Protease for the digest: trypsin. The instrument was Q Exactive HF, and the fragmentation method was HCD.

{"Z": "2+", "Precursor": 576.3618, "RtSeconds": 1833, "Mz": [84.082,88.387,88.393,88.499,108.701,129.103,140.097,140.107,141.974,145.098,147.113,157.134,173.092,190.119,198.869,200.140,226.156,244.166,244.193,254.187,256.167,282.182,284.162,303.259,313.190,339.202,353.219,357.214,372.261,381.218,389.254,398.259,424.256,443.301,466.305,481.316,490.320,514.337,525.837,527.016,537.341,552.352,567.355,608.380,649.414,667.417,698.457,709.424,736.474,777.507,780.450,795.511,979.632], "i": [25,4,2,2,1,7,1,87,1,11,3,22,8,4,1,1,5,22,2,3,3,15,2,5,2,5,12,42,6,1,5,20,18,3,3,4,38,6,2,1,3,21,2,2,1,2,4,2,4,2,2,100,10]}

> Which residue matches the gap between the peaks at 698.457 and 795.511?
Taking the difference yields 97.054, in agreement with proline (P), residue mass 97.053.

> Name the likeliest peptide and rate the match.
TAK[Propionyl]PK[Propionyl]AAKPK - 90%

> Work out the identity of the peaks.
{"147.113": "y1", "244.166": "y2", "372.261": "y3", "443.301": "y4", "514.337": "y5", "698.457": "y6", "795.511": "y7", "398.259": "y7(2+)", "979.632": "y8", "490.320": "y8(2+)", "525.837": "y9(2+)", "173.092": "b2", "357.214": "b3", "709.424": "b6", "129.103": "y1-H2O", "226.156": "y2-H2O", "339.202": "b3-H2O", "145.098": "a2", "567.355": "p-H2O(2+)", "200.140": "internal AK", "254.187": "internal K[Propionyl]P-CO", "256.167": "internal AK[Propionyl]", "282.182": "internal K[Propionyl]P", "353.219": "internal AK[Propionyl]P", "424.256": "internal PK[Propionyl]AA", "466.305": "internal K[Propionyl]PK[Propionyl]", "537.341": "internal AK[Propionyl]PK[Propionyl]", "552.352": "internal PK[Propionyl]AAK", "84.082": "immonium K-NH3"}

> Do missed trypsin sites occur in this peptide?
The peptide contains none.

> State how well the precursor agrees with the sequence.
With a calculated m/z of 576.3610, the error comes to +1.4 ppm.

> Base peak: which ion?
The identity of the m/z 795.511 peak is y7: the last 7 residues (PKAAKPK), charge 1+.